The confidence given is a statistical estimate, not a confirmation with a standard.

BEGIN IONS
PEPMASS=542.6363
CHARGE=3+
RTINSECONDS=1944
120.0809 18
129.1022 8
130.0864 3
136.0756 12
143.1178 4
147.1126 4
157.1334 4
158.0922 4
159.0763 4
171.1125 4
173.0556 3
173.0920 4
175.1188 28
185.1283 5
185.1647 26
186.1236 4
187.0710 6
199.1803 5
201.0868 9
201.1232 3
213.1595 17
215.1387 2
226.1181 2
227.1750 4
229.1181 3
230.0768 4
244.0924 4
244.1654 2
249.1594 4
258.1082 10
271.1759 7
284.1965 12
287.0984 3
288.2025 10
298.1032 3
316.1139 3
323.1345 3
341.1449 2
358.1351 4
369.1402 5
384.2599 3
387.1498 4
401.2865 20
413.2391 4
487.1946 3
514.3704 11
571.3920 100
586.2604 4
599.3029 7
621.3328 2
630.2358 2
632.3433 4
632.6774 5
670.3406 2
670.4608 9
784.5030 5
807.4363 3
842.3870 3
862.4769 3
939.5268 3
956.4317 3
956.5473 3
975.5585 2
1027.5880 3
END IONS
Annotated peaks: y5 (571.3920), y1 (175.1188), a2 (185.1647), y3 (401.2865), b2 (213.1595), b3 (284.1965), y4 (514.3704), y2 (288.2025), internal AEG (258.1082), y6 (670.4608), internal AE (201.0868), y2-NH3 (271.1759), b6 (599.3029), internal EG (187.0710), internal LL-CO (199.1803), internal LA (185.1283), y7 (784.5030), y1-NH3 (158.0922), internal DN (230.0768), internal AE-CO (173.0920), internal GL-CO (143.1178), internal EG-CO (159.0763), internal AGDN (358.1351), internal LL (227.1750), internal LA-CO (157.1334), b4 (413.2391), internal AGD (244.0924), internal AEGE (387.1498), internal GL (171.1125), y3-NH3 (384.2599), y10 (1027.5880), internal EGE-H2O (298.1032), y9 (956.5473), b10 (956.4317), b9 (842.3870), internal GDN (287.0984), internal GD (173.0556), y9-NH3 (939.5268), internal EGE (316.1139), b7 (670.3406)
Matches:
- VLAEGEAGDNVGLLLR [secure]
PTMs: none; Theoretical neutral mass: 1624.8784 Da; Precursor error: +5.3 ppm; Matched intensity: 78%; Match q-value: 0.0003; Residues the ladder does not order: V1-L2, G5-E6, G8-D9

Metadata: The protein sample was treated with trypsin for digestion. Note that the data were acquired on Q Exactive with HCD fragmentation.